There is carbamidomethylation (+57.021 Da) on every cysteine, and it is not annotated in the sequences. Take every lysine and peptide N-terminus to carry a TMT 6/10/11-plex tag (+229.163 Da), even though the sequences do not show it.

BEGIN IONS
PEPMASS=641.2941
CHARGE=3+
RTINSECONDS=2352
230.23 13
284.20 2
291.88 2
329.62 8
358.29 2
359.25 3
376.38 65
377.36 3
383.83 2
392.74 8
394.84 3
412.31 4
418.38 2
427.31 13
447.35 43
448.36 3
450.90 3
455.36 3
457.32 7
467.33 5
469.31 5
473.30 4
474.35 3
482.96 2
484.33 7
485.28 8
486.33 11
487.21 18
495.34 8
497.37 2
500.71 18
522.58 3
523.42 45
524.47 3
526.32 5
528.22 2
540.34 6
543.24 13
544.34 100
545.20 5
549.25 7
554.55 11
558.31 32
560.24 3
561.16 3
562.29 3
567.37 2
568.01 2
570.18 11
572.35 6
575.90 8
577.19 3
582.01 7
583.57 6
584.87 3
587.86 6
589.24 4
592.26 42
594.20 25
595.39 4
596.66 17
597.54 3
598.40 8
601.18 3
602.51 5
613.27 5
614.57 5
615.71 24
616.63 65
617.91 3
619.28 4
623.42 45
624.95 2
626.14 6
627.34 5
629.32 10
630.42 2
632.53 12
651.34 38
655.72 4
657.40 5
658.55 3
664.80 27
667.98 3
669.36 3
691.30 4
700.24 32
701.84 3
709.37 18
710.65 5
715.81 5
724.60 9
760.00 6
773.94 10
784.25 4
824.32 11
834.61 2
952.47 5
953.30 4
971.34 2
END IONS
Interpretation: QHSSDS[Phospho]FDDAFK - 0.98
Calculated mass: 1920.8661 Da; Precursor error: -2.9 ppm; Share of listed intensity explained: 39%; Cleavages seen: 9 of 11; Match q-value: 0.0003; From protein: Cap-specific mRNA (nucleoside-2'-O-)-methyltransferase 1 (CMTR1, Q8N1G2); Protein positions: 61-72; Protein's organism: Homo sapiens; Measured neutral mass: 1920.860 Da
Annotation:
  376.38 y1
  377.36 y1 iso1
  392.74 b5++
  427.31 b6-H3PO4++
  486.33 y6++
  495.34 b2
  500.71 b7-H3PO4++
  523.42 y2
  524.47 y2 iso1
  558.31 b8-H3PO4++
  570.18 y7++
  594.20 y3
  595.39 y3 iso1
  598.40 b8-H2O++
  615.71 b9-H3PO4++
  651.34 b10-H3PO4++ or b4-H2O
  664.80 b9++
  669.36 b4
  700.24 b10++
  709.37 y4
  773.94 b11++ or y11-H2O++
  784.25 b5
  824.32 y5

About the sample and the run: The sample was taken from Homo sapiens. The sample: strain: HEK293T; material: cells; extract: phosphopeptide enrichment (Fe-NTA); fraction: 4. The protease used was trypsin. Instrument: Orbitrap Fusion Lumos; fragmentation: CID. Fragment m/z values are accurate only to about 0.5.